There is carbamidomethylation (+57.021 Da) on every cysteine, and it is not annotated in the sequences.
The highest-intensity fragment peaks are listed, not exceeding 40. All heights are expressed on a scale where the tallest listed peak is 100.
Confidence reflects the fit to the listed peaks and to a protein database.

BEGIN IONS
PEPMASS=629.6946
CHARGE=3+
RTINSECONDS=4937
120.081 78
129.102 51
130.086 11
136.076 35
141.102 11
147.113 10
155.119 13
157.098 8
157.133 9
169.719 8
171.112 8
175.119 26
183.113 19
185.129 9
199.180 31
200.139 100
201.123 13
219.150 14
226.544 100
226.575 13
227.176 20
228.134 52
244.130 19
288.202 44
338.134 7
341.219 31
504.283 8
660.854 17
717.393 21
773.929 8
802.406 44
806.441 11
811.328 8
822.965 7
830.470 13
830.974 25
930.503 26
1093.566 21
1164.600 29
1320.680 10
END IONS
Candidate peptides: {"NILLLGVAYKGNIDDLR": "99%"}
Chemical formula: C85H143N23O25; Precursor error: -0.3 ppm; Cleavages seen: 10 of 16; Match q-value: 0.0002; Protein: Nucleotide sugar dehydrogenase (Ferpe_0090, H9U9Q9); Location: 326-342; Species: Fervidobacterium pennivorans; Measured neutral mass: 1886.062 Da
What each peak is: 129.102 (int GV-28) | 136.076 (Imm-Y) | 157.098 (int GV) | 171.112 (int LG) | 175.119 (y1) | 199.180 (int IL-28) | 200.139 (a2) | 227.176 (int IL) | 228.134 (b2) | 288.202 (y2) | 341.219 (b3) | 660.854 (y12^2) | 717.393 (y13^2) | 773.929 (y14^2) | 802.406 (y7) | 830.470 (y15^2) | 830.974 (y15^2 13C) | 930.503 (y8) | 1093.566 (y9) | 1164.600 (y10) | 1320.680 (y12)

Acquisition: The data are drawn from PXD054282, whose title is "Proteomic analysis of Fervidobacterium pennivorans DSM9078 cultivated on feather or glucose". Sampled organism(s): Fervidobacterium pennivorans DSM 9078. Sample details: strain: DSM 9078; genome: CP003260. The digestion used trypsin. Spectra from Orbitrap Exploris 480.